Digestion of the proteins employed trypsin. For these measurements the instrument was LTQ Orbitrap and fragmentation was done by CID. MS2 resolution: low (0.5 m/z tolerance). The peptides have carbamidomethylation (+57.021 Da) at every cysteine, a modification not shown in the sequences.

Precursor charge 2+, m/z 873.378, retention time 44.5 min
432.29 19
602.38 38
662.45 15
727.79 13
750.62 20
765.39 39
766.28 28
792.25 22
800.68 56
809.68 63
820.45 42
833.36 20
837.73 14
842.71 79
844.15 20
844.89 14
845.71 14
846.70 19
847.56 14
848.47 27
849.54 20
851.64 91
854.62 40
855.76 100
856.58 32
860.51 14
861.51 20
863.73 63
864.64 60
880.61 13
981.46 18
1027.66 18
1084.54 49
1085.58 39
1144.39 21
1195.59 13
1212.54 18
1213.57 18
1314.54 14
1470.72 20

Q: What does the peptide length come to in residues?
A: The peptide is 17 residues long.

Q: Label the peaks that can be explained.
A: y4 (432.29) | y6 (602.38) | y7 (765.39) | y8 (880.61) | y9 (1027.66) | y10 (1084.54) | y11 (1212.54) | y15²⁺ (809.68) | y16²⁺ (844.89) | b7 (662.45) | b10 (981.46) | b11 (1144.39) | b13 (1314.54) | y11-NH3 (1195.59) | b9-H2O (848.47) | y10+i (1085.58)

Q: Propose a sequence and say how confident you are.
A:
  GASCSAQGFDYGLGNNK (prob. 99%)

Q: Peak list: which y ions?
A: y4, y6, y7, y8, y9, y10, y11, y15 and y16.

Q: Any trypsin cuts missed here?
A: No site was missed.

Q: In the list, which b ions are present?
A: b7, b10, b11 and b13.